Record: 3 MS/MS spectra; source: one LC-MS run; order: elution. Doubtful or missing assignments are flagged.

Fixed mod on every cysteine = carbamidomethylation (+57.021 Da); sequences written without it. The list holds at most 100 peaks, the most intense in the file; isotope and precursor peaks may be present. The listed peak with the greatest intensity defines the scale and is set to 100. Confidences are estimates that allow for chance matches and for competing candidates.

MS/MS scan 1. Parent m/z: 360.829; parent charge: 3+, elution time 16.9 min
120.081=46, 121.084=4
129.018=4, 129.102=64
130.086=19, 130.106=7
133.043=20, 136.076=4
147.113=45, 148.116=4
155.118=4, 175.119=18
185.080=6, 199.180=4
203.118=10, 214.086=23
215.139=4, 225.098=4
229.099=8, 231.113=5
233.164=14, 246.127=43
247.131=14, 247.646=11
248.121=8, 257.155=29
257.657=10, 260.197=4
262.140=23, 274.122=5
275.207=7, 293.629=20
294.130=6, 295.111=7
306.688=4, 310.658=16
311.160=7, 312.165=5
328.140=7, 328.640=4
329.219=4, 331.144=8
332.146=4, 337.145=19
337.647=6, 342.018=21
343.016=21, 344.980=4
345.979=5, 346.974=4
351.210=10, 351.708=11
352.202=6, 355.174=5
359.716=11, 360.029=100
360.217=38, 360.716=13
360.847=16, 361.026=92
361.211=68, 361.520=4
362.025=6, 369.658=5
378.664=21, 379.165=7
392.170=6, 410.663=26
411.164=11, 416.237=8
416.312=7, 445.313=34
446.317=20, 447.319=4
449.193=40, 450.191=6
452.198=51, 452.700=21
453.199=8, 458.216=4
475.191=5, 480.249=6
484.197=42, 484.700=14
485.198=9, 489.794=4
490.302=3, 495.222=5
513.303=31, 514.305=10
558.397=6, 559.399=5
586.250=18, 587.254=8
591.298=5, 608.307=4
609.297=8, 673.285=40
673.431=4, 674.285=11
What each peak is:
120.081,immonium F
121.084,immonium F 13C
133.043,immonium C(cam)
175.119,y1
225.098,y4^2+
233.164,a2
293.629,y5^2+
294.130,y5^2+ 13C
328.140,y6-H2O^2+
328.640,y6-H2O^2+ 13C
337.145,y6^2+
337.647,y6^2+ 13C
378.664,y7-CH4SO^2+
379.165,y7-CH4SO^2+ 13C
392.170,y3
410.663,y7^2+
411.164,y7^2+ 13C
449.193,y4
452.198,y8-CH4SO^2+
452.700,y8-CH4SO^2+ 13C
453.199,y8-CH4SO^2+ 13C2
475.191,y8-H2O^2+
484.197,y8^2+
484.700,y8^2+ 13C
485.198,y8^2+ 13C2
495.222,b4
586.250,y5
587.254,y5 13C
673.285,y6
674.285,y6 13C
Top candidate: LFM[Oxidation]SHGGCR
ID confidence: 99%
Calculated mass: 1079.4641 Da; Measured neutral mass: 1079.465 Da

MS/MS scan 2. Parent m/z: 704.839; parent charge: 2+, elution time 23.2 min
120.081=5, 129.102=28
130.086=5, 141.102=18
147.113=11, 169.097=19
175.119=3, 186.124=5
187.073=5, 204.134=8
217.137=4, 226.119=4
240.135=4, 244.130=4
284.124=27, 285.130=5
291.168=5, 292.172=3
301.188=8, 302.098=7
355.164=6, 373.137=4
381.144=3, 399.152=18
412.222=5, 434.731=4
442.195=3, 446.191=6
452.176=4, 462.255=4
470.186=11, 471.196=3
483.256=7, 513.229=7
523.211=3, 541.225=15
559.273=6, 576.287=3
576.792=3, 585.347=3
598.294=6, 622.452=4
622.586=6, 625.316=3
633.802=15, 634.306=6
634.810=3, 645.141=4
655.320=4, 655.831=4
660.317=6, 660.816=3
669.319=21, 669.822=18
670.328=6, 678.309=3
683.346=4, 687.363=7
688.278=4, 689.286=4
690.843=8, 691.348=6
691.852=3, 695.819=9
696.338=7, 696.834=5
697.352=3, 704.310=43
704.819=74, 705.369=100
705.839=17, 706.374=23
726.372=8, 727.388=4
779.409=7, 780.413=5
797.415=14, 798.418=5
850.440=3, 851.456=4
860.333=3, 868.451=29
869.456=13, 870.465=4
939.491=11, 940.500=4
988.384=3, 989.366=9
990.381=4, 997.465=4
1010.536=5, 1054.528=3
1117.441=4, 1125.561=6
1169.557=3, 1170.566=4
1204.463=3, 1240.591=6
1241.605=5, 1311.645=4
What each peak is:
129.102,y1-H2O
130.086,y1-NH3
147.113,y1
187.073,b2
244.130,y2-NH3
284.124,b3
285.130,b3 13C
355.164,b4
585.347,y6
683.346,y7-NH3
696.338,p-NH3^2+
696.834,p-NH3^2+ 13C
779.409,y8-H2O
780.413,y8-H2O 13C
797.415,y8
798.418,y8 13C
1054.528,y11
1125.561,y12
Top candidate: GEPAEAGPDGLPGNK
ID confidence: 70%
Runners-up: GEPAEGAPDGLPGNK - 20%
These differ by one swap of neighbours.
Measured neutral mass: 1407.663 Da

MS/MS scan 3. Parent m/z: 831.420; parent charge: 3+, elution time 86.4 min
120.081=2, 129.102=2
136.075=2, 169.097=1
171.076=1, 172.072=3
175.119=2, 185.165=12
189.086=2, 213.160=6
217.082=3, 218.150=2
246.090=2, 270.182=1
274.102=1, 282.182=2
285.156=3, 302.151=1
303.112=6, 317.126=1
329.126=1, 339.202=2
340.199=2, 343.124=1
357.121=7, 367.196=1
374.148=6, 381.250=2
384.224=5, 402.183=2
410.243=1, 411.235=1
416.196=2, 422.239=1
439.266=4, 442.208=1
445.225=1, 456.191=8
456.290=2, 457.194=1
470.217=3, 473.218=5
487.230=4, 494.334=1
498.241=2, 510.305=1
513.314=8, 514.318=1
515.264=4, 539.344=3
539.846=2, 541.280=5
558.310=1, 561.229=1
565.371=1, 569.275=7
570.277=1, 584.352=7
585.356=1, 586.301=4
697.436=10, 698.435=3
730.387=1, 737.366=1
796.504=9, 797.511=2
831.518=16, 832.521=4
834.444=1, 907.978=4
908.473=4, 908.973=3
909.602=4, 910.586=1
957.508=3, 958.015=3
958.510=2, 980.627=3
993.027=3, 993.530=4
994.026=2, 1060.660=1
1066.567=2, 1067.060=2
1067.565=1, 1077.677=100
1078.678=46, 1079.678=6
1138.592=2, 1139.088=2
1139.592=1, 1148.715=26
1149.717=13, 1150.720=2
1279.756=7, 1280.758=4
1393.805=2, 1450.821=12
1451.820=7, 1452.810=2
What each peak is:
120.081,immonium F
129.102,y1-H2O
136.075,immonium Y
189.086,a2
217.082,b2
218.150,y2
274.102,b3
343.124,b4-H2O
561.229,b6-H2O
834.444,y15^2+
907.978,y16^2+
908.473,y16^2+ 13C
908.973,y16^2+ 13C2
957.508,y17^2+
958.015,y17^2+ 13C
958.510,y17^2+ 13C2
993.027,y18^2+
993.530,y18^2+ 13C
994.026,y18^2+ 13C2
1066.567,y19^2+
1067.060,y19^2+ 13C
1067.565,y19^2+ 13C2
1138.592,y21^2+
1139.088,y21^2+ 13C
1139.592,y21^2+ 13C2
Top candidate: TDGSFAVFTSRPSSTWLTAYVAK
ID confidence: 90%
Calculated mass: 2491.2383 Da; Measured neutral mass: 2491.238 Da
Likely co-fragmented peptide: VIGNMAPALVLAGPALR [z=2] - y1 175.119, b2 213.160, b3 270.182, b4 384.224, y4 456.290, y5 513.314, b5 515.264, y6 584.352, b6 586.301, y7 697.436, y8 796.504, y10 980.627, y11 1077.677, y12 1148.715, y13 1279.756, y14 1393.805, y15 1450.821

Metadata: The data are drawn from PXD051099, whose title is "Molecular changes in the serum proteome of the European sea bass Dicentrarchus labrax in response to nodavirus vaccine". Origin (species): Dicentrarchus labrax. Conditions of this sample: material: blood serum. The enzyme used for digestion was trypsin. Instrument for these spectra: Orbitrap Exploris 480.